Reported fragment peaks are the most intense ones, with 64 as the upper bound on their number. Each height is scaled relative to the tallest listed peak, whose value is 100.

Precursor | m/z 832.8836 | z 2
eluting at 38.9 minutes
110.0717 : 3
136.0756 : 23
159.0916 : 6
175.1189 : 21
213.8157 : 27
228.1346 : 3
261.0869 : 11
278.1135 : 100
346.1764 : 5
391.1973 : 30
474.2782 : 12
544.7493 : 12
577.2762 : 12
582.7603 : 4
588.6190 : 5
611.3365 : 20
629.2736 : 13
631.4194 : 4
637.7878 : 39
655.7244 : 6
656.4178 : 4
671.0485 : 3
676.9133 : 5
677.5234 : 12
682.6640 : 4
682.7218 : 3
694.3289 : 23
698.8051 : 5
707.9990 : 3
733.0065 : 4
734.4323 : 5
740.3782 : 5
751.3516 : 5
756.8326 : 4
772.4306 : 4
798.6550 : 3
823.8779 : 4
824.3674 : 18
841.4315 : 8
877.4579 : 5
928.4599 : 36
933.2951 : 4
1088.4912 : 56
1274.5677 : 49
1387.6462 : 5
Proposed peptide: YNIWC[+57.0215]STEHGNKR
Confidence in the match: firm
Modifications: carbamidomethylation on C5
Chemical formula: C71H105N23O22S
Precursor error: +0.1 ppm
Intensity explained: 81%
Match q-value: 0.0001
From protein: YTH domain-containing family protein 2 (Ythdf2, Q91YT7)
Location: 429-441
Stretches of unproven order: G10-K12
Assignments:
110.0717 : 3 = imm H
136.0756 : 23 = imm Y
159.0916 : 6 = imm W
175.1189 : 21 = y(1)+
213.8157 : 27 = ?
228.1346 : 3 = internal NI
261.0869 : 11 = b(2)-NH3+
278.1135 : 100 = b(2)+
346.1764 : 5 = ?
391.1973 : 30 = b(3)+
474.2782 : 12 = y(4)+
544.7493 : 12 = y(9)++
577.2762 : 12 = b(4)+
582.7603 : 4 = ?
588.6190 : 5 = ?
611.3365 : 20 = y(5)+
629.2736 : 13 = y(10)-NH3++
631.4194 : 4 = ?
637.7878 : 39 = y(10)++
655.7244 : 6 = ?
656.4178 : 4 = ?
671.0485 : 3 = ?
676.9133 : 5 = ?
677.5234 : 12 = ?
682.6640 : 4 = ?
682.7218 : 3 = ?
694.3289 : 23 = y(11)++
698.8051 : 5 = ?
707.9990 : 3 = ?
733.0065 : 4 = ?
734.4323 : 5 = ?
740.3782 : 5 = y(6)+
751.3516 : 5 = y(12)++
756.8326 : 4 = ?
772.4306 : 4 = ?
798.6550 : 3 = ?
823.8779 : 4 = p-H2O++
824.3674 : 18 = p-NH3++
841.4315 : 8 = y(7)+
877.4579 : 5 = ?
928.4599 : 36 = y(8)+
933.2951 : 4 = ?
1088.4912 : 56 = y(9)+
1274.5677 : 49 = y(10)+
1387.6462 : 5 = y(11)+

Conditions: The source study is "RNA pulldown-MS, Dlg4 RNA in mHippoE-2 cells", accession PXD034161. Origin (species): Mus musculus. Digestion of the proteins employed trypsin. Mass spectrometer: Q Exactive HF.